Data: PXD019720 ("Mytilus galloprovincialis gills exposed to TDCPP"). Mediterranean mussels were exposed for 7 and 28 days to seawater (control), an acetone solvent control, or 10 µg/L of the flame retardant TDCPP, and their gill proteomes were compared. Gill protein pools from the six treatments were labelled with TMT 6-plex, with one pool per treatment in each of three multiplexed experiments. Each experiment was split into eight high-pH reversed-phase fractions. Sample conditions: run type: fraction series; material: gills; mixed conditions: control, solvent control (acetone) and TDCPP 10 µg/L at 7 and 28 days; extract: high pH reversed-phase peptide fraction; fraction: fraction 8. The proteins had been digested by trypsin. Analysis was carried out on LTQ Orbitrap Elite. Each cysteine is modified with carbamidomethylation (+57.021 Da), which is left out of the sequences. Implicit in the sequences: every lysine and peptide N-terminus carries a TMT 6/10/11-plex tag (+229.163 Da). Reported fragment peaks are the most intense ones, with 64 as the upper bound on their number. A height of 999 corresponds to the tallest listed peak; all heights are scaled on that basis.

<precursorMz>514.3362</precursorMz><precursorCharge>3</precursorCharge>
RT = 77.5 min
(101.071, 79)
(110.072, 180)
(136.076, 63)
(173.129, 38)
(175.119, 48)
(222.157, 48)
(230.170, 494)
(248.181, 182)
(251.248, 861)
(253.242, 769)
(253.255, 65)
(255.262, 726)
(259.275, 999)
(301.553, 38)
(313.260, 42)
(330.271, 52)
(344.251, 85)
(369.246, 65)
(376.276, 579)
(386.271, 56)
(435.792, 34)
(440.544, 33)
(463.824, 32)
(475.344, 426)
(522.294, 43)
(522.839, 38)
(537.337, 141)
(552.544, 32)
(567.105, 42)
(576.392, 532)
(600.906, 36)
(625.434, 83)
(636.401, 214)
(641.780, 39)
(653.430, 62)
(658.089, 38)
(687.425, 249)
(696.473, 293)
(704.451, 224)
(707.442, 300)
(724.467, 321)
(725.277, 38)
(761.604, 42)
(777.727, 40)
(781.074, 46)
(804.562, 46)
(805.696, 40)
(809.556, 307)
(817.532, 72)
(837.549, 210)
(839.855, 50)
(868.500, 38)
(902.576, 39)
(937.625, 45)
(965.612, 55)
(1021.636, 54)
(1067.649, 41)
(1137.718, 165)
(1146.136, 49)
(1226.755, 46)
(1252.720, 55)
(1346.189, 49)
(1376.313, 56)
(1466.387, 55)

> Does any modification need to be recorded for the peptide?
The answer is no.

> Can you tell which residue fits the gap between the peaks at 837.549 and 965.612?
They sit 128.063 apart, and that matches glutamine (Q) (residue mass 128.059).

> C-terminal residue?
Lysine [K].

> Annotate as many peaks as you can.
y_1 +K: 376.28
y_2 +V: 475.34
y_3 +T: 576.39
y_4 +Q: 704.45
y_5 +L: 817.53
b_1 +R: 386.27
b_4 +PAV: 653.43
b_5 +A: 724.47
b_6 +L: 837.55
b_7 +Q: 965.61
y_4-NH3: 687.43
y_9-H2O: 1137.72
b_3-NH3: 537.34
b_4-NH3: 636.40
b_5-NH3: 707.44
a_4: 625.43
a_5: 696.47
a_6: 809.56
immonium Q: 101.07
whole tag: 230.17

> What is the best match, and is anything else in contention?
RPAVALQTVK
Match probability: 99%